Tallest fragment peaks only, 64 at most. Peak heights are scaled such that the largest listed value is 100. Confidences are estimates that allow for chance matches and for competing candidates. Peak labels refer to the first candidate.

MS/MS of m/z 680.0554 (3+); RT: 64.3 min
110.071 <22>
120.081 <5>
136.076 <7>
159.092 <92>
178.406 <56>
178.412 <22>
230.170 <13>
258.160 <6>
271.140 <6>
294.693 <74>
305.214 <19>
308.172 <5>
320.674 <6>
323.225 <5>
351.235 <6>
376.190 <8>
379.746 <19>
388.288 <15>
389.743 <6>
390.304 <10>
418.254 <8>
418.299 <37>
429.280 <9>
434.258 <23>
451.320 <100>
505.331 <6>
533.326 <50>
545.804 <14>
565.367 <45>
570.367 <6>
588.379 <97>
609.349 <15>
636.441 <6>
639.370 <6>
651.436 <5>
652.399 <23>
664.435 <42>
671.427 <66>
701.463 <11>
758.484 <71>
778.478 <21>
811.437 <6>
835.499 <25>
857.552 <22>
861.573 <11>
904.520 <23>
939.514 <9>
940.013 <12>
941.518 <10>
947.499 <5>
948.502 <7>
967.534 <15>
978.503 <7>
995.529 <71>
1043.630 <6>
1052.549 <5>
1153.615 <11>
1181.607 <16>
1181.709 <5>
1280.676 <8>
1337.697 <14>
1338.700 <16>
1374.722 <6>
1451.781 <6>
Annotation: {"y1": 451.32, "y2": 588.38, "imm(W)": 159.09, "y2^2+": 294.69, "b6": 995.53, "y4": 758.48, "b2": 565.37, "b3": 664.44, "b1": 418.30, "b5": 835.50, "imm(H)": 110.07, "y5": 857.55, "b4": 778.48, "cleaved tag": 305.21, "y4^2+": 379.75, "b7": 1181.61, "b9 13C": 1338.70, "a6": 967.53, "b9": 1337.70, "y3": 701.46, "a7": 1153.62, "a1": 390.30, "y5^2+": 429.28, "b8": 1280.68, "b6-17": 978.50, "y6": 1043.63, "internal-VNG": 271.14, "y9": 1374.72, "y2-18": 570.37, "a3": 636.44, "y3^2+": 351.24, "internal-GIH": 308.17, "imm(F)": 120.08}
Assignment: [TMTpro]-IFVNGC[Carbamidomethyl]WVGIHK[TMTpro] (near certain, 99%)
Modified residues: a TMTpro tag on the N-terminus, carbamidomethylation on C6 and a TMTpro tag on K12
Molecular formula: C83[13C]14H150N20[15N]4O21S
Calculated monoisotopic mass: 2037.1479 Da
Error: -1.7 ppm
Intensity explained: 67%
Bond coverage: 11 of 11
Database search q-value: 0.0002
Organism: Homo sapiens

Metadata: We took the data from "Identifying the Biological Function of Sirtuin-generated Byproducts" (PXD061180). In terms of species, the sample is from Homo sapiens. Recorded for this sample: strain: HCT116; material: cell lysate; extract: soluble fraction after 48-58 °C heat gradient; multiplexed treatments: water control, O-acetyl-ADP-ribose, ADP-ribose, nicotinamide, NAD, AMP (1 mM each). Digest: trypsin. Data were collected with HCD fragmentation on Orbitrap Fusion Lumos.